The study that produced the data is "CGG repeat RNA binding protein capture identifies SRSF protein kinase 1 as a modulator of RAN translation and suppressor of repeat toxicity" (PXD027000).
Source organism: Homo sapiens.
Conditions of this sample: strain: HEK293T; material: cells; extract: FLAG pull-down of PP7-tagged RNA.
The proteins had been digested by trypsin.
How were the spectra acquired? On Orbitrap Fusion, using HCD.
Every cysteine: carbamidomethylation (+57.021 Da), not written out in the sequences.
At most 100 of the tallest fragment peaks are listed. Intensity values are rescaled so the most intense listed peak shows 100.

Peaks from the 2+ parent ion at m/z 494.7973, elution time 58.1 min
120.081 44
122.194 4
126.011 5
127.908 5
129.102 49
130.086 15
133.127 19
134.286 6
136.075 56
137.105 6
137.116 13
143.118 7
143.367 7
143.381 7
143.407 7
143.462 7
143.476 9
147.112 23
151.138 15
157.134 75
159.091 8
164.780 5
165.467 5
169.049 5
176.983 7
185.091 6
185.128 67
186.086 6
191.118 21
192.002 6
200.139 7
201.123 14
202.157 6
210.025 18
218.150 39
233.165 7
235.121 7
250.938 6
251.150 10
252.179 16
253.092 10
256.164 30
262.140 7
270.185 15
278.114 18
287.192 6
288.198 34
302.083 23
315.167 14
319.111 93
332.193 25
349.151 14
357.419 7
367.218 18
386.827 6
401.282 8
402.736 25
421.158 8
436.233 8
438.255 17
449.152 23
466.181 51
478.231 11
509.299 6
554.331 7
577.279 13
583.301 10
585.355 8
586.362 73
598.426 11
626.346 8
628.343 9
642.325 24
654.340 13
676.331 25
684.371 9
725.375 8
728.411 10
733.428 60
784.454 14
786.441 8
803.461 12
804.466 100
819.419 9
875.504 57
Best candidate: LAAFGQLHK[Label:2H(4)]
Estimated confidence: very strong, 99%
Mods: a SILAC label on K9; Error: -0.3 ppm; Share of listed intensity explained: 42%; Bond coverage: 7 of 8; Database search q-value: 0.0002; From protein: Interleukin enhancer-binding factor 3 (ILF3, Q12906); Protein positions: 324-332
Peak identities:
- y7, 804.466
- a2, 157.134
- y5, 586.362
- b2, 185.128
- y6, 733.428
- y8, 875.504
- F immonium, 120.081
- y2, 288.198
- b3, 256.164
- y7^2, 402.736
- y1-H2O, 133.127
- y6^2, 367.218
- y8^2, 438.255
- y2-H2O, 270.185
- y1, 151.138
- b7-NH3, 684.371
- y3, 401.282
- int GQLH, 436.233